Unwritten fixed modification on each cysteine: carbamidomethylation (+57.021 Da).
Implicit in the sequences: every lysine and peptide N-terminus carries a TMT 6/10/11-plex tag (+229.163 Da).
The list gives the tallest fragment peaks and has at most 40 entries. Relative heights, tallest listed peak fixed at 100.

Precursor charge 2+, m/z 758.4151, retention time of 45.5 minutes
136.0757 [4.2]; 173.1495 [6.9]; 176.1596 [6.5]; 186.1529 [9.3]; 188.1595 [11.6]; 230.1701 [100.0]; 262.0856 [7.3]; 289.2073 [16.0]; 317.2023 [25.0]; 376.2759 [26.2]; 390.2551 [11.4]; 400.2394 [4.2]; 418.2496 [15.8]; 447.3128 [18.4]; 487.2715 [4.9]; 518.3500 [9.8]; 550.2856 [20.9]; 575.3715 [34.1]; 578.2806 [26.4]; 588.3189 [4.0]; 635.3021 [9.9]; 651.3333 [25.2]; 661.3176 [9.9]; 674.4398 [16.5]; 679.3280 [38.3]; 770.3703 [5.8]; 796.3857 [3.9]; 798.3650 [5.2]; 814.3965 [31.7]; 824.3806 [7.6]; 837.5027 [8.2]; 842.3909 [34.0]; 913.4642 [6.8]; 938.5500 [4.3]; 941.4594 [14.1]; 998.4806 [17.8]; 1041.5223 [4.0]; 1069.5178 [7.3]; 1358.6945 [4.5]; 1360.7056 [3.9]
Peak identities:
y1 +K 376.2759
y2 +A 447.3128
y3 +A 518.3500
y4 +G 575.3715
y5 +V 674.4398
y6 +Y 837.5027
y7 +T 938.5500
b1 +S 317.2023
b2 +T 418.2496
b3 +C 578.2806
b4 +T 679.3280
b5 +Y 842.3909
b6 +V 941.4594
b7 +G 998.4806
b8 +A 1069.5178
b2-H2O 400.2394
b4-H2O 661.3176
b5-H2O 824.3806
a1 289.2073
a2 390.2551
a3 550.2856
a4 651.3333
a5 814.3965
a6 913.4642
a8 1041.5223
internal TC 262.0856
imm. Y 136.0757
cleaved tag 230.1701
Best hit: STCTYVGAAK
Posterior probability: 0.99
Molecular formula: C60[13C]8H112N14[15N]2O20S | Theoretical neutral mass: 1514.8169 Da | Mass error: -0.8 ppm | Cleavages seen: 9 of 9 | Residues whose order the peaks leave open: none

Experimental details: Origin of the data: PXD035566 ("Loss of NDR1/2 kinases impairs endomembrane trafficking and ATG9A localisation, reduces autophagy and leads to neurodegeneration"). The analysed material came from Mus musculus. Conditions of this sample: strain: C57BL/6J background; material: hippocampus; time: postnatal day 20; extract: total proteome (phospho-enrichment flow-through), high-pH reversed-phase fraction; tmt mix: 5 control and 5 Ndr1/2 double knockout hippocampi; fraction: high-pH fraction 4. Protein cleavage by trypsin. Recorded with HCD fragmentation (instrument: Orbitrap Eclipse).